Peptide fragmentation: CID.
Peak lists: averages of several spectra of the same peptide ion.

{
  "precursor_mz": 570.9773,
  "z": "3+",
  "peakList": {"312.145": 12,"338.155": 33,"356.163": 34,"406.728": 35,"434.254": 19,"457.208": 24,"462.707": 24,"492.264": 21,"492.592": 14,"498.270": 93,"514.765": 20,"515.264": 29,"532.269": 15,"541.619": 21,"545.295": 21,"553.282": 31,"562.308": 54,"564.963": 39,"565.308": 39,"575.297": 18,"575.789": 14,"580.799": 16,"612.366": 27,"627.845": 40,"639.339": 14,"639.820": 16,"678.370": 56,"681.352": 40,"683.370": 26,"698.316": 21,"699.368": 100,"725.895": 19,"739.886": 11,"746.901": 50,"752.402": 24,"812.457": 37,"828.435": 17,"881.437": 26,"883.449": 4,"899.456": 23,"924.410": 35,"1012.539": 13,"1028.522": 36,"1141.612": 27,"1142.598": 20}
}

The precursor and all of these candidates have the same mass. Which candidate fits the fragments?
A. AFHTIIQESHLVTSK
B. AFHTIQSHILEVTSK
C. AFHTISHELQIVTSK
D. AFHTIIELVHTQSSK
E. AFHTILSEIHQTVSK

E, AFHTILSEIHQTVSK.

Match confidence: 0.99
Assigned peaks:
ion	m/z
y4	434.254
y5 +Q	562.308
y6 +H	699.368
y7 +I	812.457
y7++	406.728
y9 +SE	1028.522
y9++	514.765
y10 +L	1141.612
y11++ +I	627.845
y12++ +T	678.370
y13++ +H	746.901
y13+++	498.270
b3 +AFH	356.163
b4 +T	457.208
b6 +IL	683.370
b8 +SE	899.456
b9 +I	1012.539
b10++ +H	575.297
b11++ +Q	639.339
y5-NH3	545.295
y6-H2O	681.352
b3-H2O	338.155
b7-H2O	752.402
b8-H2O	881.437
precursor-H2O+++	564.963
precursor-NH3+++	565.308
b10++ 13C	575.789
y10 13C	1142.598